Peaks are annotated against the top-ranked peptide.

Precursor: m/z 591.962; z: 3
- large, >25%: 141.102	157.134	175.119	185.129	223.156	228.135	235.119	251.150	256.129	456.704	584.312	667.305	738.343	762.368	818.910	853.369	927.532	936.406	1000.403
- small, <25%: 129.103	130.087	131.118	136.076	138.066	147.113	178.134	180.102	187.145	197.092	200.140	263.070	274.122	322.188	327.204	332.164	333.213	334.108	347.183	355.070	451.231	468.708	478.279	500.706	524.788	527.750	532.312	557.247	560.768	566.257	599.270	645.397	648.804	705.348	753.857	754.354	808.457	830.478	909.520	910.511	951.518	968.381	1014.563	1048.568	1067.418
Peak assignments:
136.076 immonium Y
175.119 y1+
223.156 a2+
251.150 b2+
327.204 int(NLV)
347.183 b3-H2O+
456.704 y6++
478.279 b4+
599.270 y9++
648.804 y10++
705.348 y11++
753.857 y12-NH3++
754.354 y12-NH3++ iso1
762.368 y12++
818.910 y13++
1067.418 y8-NH3+
Candidates, best first:
1) HLNLVLGDC[+57.0215]EEYRR (0.99)
Intensity explained: 31%
Backbone bonds with an ion: 7 of 13
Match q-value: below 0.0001
Species: Ectocarpus siliculosus
Order not shown by the fragments: L6-D8, C9-R13

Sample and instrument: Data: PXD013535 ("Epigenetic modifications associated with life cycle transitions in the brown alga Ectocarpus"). Sample origin: Ectocarpus siliculosus. Enzyme: trypsin. The mass spectrometer used was Q Exactive HF-X, with HCD as the fragmentation method.